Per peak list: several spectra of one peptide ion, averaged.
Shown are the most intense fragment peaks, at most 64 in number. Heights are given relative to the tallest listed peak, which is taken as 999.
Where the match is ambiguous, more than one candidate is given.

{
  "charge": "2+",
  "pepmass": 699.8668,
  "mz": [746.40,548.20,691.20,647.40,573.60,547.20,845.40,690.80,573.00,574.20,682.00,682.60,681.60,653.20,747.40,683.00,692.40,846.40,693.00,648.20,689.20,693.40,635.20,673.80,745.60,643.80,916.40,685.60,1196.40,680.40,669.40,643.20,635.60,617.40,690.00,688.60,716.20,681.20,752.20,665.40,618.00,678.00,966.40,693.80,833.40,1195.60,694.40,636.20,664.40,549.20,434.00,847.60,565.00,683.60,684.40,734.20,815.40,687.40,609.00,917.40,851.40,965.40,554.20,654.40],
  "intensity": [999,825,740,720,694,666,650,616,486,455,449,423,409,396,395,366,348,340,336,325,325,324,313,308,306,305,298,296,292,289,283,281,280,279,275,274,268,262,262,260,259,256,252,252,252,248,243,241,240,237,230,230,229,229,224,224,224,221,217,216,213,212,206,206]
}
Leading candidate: FSTFAVVVNETGK
Confidence: 99%
Other candidates: none
Modified residues: none
Chemical formula: C64H99N15O20
Calculated monoisotopic mass: 1397.7191 Da
Cleavages seen: 7 of 12
Labelled peaks: {"y_4": 434.00, "y_5": 548.20, "y_5 iso1": 549.20, "b_5": 554.20, "y_6": 647.40, "b_6": 653.20, "precursor-H2O^2": 691.20, "b_7-H2O": 734.20, "y_7": 746.40, "y_7 iso1": 747.40, "b_7": 752.20, "b_8-H2O": 833.40, "y_8": 845.40, "y_8 iso1": 846.40, "b_8": 851.40, "y_9": 916.40, "y_9 iso1": 917.40, "b_9": 965.40, "b_11": 1195.60}

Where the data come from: Species: Danio rerio. MS2 fragmentation method: CID. The fragment scans are low resolution (about ±0.5 m/z).